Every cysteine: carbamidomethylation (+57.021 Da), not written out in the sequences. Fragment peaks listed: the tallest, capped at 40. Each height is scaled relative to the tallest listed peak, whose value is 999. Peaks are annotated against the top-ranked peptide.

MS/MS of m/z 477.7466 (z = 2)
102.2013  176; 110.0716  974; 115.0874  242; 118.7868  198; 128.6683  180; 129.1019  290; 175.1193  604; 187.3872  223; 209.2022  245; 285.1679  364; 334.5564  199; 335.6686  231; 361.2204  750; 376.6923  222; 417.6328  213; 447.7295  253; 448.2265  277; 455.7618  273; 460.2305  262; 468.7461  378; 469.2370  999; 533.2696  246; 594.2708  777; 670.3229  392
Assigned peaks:
imm. H: 110.07
y1: 175.12
b3: 285.17
y6 2+: 335.67
y3: 361.22
parent-H2O 2+: 468.75
parent-NH3 2+: 469.24
y5: 533.27
b6: 594.27
y6: 670.32
Peptide matches:
1. AGRHGDSVR | high
Molecular formula: C37H63N17O13; Theoretical neutral mass: 953.4791 Da; Error: -0.5 ppm; Intensity explained: 64%; Source protein: Keratin, type II cytoskeletal 1 (KRT1, P04264); Position in protein: 384-392; Species: Homo sapiens; Observed mass: 953.479 Da; Termini: one end was not made by the enzyme

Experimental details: Digestion enzyme: trypsin. The measurements used Q Exactive as the mass spectrometer and HCD for fragmentation.